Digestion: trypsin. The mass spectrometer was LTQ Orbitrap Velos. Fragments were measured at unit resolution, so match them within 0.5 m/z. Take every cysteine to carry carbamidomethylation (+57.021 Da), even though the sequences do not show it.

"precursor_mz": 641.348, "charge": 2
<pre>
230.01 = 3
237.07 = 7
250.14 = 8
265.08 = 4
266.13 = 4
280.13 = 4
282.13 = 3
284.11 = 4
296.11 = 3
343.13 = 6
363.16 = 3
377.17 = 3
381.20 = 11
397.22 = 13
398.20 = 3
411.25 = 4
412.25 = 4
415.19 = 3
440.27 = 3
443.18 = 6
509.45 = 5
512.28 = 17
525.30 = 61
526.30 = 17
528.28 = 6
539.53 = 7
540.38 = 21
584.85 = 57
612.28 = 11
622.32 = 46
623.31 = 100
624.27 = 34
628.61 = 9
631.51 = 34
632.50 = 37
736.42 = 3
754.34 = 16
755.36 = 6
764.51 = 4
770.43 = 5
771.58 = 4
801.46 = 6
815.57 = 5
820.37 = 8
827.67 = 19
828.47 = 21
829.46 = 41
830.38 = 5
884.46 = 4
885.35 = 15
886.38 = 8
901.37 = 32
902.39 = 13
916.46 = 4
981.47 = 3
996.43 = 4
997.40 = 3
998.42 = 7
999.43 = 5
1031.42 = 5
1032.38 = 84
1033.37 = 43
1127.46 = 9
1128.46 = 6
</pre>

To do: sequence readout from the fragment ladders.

A precursor at m/z 641.348 with charge 2+ means a neutral mass of 1280.681 Da.

y series, C-terminal residue first, counted from water plus a proton (19.018):
y2 284.11: +265.09 = possibly H + K/Q
y3 397.22: +113.11 = L/I
y4 512.28: +115.06 = D
y6 754.34: +242.06 = possibly E + L/I, or K/Q + N
y7 901.37: +147.03 = F
y8 1032.38: +131.01 = M
Remainder from the last y ion to MH+: 249.31 = a gap of unknown composition

b ladder, starting at 1.007 for a proton, read from the N-terminus:
b? 250.14: +249.13 = a gap of unknown composition
b? 381.20: +131.06 = M
b? 528.28: +147.08 = F
b? 770.43: +242.15 = possibly E + L/I, or K/Q + N
b? 885.35: +114.92 = D
b? 998.42: +113.07 = L/I
b? 1127.46: +129.04 = E
Gap from the last b ion to MH+ - H2O: 136.22 = a gap of unknown composition

Reading, N- to C-terminus: (249.13 Da)MF(242.15 Da)DLE(136.22 Da) (unresolved stretches are given as masses). L is written for L/I.

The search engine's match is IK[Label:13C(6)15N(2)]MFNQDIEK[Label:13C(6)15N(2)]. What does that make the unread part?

- IK[Label:13C(6)15N(2)]: calculated 249.193, observed 249.13
- NQ: calculated 242.102, observed 242.15
- K[Label:13C(6)15N(2)]: calculated 136.109, observed 136.22
Total: 1280.677 Da calculated, 1280.681 Da from the precursor.

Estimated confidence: very strong, 99%
Fragment assignments:
ion	m/z
y2+	284.11
y3+	397.22
y4+	512.28
y6+	754.34
y7+	901.37
y8+	1032.38
y9++	584.85
b2+	250.14
b3+	381.20
b4+	528.28
b6+	770.43
b7+	885.35
b8+	998.42
b9+	1127.46
y2-H2O+	266.13
y5-NH3+	623.31
y6-H2O+	736.42
y7-NH3+	884.46
b3-H2O+	363.16
b8-NH3+	981.47
precursor-H2O++	632.50
y3+ iso1	398.20
y5-NH3+ iso1	624.27
y6+ iso1	755.36
b7+ iso1	886.38
y7+ iso1	902.39
b8+ iso1	999.43
y8+ iso1	1033.37
b9+ iso1	1128.46